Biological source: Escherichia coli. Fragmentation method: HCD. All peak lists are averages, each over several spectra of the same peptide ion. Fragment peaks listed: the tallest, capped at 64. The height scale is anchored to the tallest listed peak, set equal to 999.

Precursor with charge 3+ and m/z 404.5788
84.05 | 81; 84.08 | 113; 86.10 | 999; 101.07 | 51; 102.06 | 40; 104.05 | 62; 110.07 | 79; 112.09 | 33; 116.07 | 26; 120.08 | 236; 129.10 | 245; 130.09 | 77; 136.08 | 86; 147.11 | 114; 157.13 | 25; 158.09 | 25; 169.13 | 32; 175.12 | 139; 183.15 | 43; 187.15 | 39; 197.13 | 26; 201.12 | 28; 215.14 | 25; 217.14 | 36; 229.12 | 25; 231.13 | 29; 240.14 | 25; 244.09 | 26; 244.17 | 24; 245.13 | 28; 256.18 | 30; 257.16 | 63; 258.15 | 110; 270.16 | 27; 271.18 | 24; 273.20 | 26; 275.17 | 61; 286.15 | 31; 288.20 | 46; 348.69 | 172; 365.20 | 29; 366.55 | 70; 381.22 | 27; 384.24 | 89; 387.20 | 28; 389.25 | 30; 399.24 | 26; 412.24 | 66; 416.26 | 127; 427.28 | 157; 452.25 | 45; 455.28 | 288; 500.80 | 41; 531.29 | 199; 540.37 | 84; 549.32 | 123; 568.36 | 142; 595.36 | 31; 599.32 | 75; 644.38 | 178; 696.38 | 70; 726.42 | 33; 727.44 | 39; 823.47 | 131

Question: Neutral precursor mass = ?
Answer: M = (m/z − 1.00728) × 3 = 1210.715 Da.

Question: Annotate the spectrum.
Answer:
y1 +R	175.12
y2 +L	288.20
y3 +Q	416.26
y4 +D	531.29
y5 +L	644.38
b2 +RV	256.18
b3 +Q	384.24
b4 +A	455.28
b5 +L	568.36
y1-NH3	158.09
y2-NH3	271.18
y3-NH3	399.24
b2-NH3++	120.08
a4	427.28
a5	540.37
int. LD-CO	201.12
int. LD	229.12
int. DQ	244.09
immonium Q-NH3	84.05
immonium L/I	86.10
immonium Q	101.07
immonium R-NH3	112.09

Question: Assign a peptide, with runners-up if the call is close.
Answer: RVQALLDQLR
Conf.: secure
Alternative assignments: none

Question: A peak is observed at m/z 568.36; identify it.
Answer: m/z 568.36: b5, the first 5 residues (RVQAL), charge 1+.